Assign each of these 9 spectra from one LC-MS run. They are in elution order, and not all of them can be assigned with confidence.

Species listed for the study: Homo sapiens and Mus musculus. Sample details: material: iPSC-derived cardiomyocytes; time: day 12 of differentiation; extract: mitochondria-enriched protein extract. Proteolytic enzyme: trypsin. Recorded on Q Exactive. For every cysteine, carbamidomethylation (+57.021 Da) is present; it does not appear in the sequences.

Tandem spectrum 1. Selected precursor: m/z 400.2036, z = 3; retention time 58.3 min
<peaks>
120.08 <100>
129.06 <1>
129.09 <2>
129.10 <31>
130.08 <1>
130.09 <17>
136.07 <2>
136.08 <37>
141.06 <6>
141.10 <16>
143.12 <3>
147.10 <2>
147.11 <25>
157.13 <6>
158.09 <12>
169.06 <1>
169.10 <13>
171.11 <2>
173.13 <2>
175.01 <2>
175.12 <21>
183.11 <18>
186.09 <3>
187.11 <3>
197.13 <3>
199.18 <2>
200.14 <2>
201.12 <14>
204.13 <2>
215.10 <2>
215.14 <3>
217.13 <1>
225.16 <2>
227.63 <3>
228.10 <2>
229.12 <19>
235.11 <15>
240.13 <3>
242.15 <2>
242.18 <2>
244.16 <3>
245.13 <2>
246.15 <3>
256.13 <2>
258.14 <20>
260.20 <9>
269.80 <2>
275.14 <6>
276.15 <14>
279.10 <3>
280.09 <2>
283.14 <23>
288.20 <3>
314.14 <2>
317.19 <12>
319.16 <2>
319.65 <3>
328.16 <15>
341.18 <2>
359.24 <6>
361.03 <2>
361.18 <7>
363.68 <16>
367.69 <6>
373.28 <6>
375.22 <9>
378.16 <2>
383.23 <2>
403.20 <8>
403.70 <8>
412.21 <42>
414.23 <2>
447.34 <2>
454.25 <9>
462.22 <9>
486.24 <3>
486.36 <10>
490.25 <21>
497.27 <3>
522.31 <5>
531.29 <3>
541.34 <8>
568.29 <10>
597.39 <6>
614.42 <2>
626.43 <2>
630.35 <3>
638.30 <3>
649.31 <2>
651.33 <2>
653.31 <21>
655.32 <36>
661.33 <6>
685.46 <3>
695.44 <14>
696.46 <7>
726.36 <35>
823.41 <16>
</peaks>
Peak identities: none
Assignment: unassigned

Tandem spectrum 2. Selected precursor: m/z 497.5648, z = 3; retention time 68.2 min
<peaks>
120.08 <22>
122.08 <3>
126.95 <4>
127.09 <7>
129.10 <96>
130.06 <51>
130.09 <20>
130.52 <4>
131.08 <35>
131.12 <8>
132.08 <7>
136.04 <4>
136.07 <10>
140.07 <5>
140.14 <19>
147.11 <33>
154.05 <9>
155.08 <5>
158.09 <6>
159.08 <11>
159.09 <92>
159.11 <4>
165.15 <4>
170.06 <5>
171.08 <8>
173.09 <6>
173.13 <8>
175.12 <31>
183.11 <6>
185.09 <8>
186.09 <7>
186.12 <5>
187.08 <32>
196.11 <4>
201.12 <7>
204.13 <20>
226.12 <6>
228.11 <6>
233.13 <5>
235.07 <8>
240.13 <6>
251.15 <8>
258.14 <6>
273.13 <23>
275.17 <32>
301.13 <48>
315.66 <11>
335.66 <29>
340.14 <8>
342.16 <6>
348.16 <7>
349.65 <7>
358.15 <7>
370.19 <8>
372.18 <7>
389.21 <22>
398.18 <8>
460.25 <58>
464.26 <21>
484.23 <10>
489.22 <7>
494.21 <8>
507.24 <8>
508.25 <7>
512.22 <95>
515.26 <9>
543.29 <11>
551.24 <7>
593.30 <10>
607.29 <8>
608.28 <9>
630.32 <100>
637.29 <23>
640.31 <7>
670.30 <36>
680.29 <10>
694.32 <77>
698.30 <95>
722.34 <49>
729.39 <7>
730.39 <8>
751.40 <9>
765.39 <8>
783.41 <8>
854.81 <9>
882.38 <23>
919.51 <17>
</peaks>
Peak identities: y1 147.11, y2 204.13, y3 275.17, y4 389.21, y5 460.25, y6 607.29, y7 694.32, b2 301.13, b3 358.15, b5 512.22, b6 698.30, b6(2+) 349.65, y1-18 129.10, y1-17 130.09, y2-18 186.12, y3-17 258.14, y4-17 372.18, y6-64 543.29, y7-64 630.32, y8-64 729.39, b3-18 340.14, b5-18 494.21, b6-18 680.29, a2 273.13, a5 484.23, a6 670.30, int. GP-28 127.09, int. GP 155.08, int. AN-28 158.09, int. AN 186.09, int. SM(+15.99) 235.07, int. GPGW 398.18, immonium Y 136.07, immonium W 159.09
Assignment: HYGPGWVSM(+15.99)ANAGK, 0.99
Modifications: oxidation on M9 | Precursor mass error: -3.1 ppm

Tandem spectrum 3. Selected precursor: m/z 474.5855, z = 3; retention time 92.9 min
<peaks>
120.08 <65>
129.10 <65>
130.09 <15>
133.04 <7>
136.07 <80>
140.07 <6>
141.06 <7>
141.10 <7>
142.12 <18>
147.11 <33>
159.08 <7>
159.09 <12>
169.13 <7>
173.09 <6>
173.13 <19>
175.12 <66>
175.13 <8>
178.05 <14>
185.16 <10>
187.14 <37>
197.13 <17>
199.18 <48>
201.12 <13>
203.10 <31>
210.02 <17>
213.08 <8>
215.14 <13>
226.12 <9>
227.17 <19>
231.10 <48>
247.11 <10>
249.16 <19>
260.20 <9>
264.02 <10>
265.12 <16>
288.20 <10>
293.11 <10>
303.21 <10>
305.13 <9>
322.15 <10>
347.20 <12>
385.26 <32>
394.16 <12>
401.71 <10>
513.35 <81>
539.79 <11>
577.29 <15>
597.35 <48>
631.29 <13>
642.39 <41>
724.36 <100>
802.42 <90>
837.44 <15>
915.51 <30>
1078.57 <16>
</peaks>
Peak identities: y1 147.11, y2 303.21, y4 513.35, y5 642.39, y6 802.42, y6(2+) 401.71, y7 915.51, y8 1078.57, y8(2+) 539.79, b2 215.14, y1-18 129.10, y1-17 130.09, b2-18 197.13, a2 187.14, int. TEY 394.16, immonium C(cam) 133.04, immonium Y 136.07
Assignment: ITEYLCEPLRK, 0.99
Modifications: only the fixed ones | Precursor mass error: -2.6 ppm

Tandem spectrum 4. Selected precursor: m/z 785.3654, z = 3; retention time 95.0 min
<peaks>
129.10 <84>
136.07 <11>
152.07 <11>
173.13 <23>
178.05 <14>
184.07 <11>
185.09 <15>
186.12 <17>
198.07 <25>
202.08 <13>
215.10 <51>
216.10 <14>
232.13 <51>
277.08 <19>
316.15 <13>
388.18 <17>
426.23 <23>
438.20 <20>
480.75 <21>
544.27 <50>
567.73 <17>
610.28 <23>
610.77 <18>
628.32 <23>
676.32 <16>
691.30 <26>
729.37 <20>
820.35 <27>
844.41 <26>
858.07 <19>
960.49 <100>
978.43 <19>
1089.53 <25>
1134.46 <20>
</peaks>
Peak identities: y2 232.13, y9 960.49, y9(2+) 480.75, y10 1089.53, b4 388.18, b6 544.27, b7 691.30, b8 820.35, y2-17 215.10, y3-17 316.15, b11-18 1134.46, b11-18(2+) 567.73, int. NS-18 184.07, int. GK 186.12, int. NS 202.08, int. TN 216.10, int. M(+15.99)E 277.08, int. EPAK 426.23, int. PAKETT 628.32
Assignment: SGKDGVM(+15.99)EMNSIEPAKETTTNV, 0.90
Modifications: oxidation on M7 | Precursor mass error: -1.4 ppm | Source protein: Solute carrier family 2, facilitated glucose transporter member 3 (SLC2A3, P11169) | Residues: 475-496

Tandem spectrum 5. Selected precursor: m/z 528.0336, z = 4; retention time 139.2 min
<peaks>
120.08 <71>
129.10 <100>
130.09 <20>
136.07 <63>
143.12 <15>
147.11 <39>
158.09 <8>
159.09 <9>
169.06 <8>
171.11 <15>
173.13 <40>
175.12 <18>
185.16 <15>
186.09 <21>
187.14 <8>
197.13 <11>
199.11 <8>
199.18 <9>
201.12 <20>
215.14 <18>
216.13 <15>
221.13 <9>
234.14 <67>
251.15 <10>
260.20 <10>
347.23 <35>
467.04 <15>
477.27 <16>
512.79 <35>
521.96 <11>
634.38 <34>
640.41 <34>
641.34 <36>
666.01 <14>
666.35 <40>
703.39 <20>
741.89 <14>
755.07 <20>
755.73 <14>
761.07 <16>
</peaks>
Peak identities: y1 147.11, y2 234.14, y3 347.23, y6 703.39, y8(2+) 477.27, y9(2+) 512.79, y13(2+) 741.89, y18(3+) 666.01, b2 171.11, y1-18 129.10, y1-17 130.09, y2-18 216.13, a2 143.12
Assignment: LGQAEKTELDAHLENLLSK, 0.99
Modifications: none | Precursor mass error: -2.9 ppm

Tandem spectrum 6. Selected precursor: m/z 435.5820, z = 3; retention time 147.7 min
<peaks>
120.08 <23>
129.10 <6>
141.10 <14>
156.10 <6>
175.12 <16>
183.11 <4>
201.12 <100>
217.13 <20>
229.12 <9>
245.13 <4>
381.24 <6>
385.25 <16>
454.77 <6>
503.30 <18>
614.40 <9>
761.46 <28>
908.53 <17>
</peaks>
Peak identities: y1 175.12, y3 385.25, y5 614.40, y6 761.46, y6(2+) 381.24, y7 908.53, y7(2+) 454.77, y8(2+) 503.30, b2 229.12, a2 201.12, int. PF-28 217.13, int. PF 245.13, immonium F 120.08
Assignment: DIAPFFTKPLR, 0.99
Modifications: none | Precursor mass error: -3.6 ppm | Source protein: Titin (TTN, Q8WZ42) | Residues: 5037-5047

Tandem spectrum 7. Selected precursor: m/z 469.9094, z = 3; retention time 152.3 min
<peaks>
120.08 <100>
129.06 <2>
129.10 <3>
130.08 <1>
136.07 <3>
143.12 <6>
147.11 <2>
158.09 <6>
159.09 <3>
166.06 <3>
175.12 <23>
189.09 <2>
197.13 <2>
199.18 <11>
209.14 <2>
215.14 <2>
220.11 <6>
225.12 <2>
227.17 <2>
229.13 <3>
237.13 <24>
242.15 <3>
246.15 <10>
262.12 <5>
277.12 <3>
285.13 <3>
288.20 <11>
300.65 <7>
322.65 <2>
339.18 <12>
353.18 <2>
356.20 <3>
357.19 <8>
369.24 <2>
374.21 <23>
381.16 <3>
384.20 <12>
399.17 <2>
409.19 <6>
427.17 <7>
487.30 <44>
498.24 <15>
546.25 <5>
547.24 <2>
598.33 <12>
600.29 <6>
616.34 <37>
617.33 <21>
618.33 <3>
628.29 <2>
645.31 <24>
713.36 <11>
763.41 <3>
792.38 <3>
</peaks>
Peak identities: y1 175.12, y2 246.15, y3 374.21, y4 487.30, y5 616.34, y6 763.41, b6 645.31, b7 792.38, y1-17 158.09, y2-17 229.13, y3-18 356.20, y3-17 357.19, y5-18 598.33, int. TS 189.09, int. LQ 242.15, int. FE 277.12, immonium F 120.08
Assignment: LDDTSLFELQAR, 0.40; else LDDTSLEFLQAR, 0.35

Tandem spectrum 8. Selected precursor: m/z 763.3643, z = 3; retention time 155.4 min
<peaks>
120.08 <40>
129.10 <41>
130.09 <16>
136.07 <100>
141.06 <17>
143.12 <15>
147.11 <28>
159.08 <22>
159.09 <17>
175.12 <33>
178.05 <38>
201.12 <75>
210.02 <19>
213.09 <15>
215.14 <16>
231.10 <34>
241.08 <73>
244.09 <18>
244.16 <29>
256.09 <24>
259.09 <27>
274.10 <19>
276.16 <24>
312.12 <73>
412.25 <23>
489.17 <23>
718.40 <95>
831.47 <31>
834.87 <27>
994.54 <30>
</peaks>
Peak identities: none
Assignment: no peptide assigned

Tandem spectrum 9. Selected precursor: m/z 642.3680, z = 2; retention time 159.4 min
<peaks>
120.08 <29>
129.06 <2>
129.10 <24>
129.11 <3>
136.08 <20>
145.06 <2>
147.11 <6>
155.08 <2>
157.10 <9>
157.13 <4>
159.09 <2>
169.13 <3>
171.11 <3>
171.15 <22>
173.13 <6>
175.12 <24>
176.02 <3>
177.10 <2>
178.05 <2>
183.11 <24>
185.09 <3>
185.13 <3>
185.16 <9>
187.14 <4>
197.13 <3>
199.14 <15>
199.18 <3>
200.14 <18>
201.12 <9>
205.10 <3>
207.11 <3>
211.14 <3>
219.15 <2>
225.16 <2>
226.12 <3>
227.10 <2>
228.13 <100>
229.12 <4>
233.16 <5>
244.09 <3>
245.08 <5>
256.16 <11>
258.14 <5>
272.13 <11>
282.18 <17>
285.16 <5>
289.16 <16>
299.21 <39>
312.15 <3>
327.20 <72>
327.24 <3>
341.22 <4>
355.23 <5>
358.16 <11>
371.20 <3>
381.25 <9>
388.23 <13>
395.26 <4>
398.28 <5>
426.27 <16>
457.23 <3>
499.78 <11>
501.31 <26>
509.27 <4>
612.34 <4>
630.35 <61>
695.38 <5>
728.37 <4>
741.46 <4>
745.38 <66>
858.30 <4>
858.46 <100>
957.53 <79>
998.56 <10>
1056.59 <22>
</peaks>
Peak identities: none
Assignment: unknown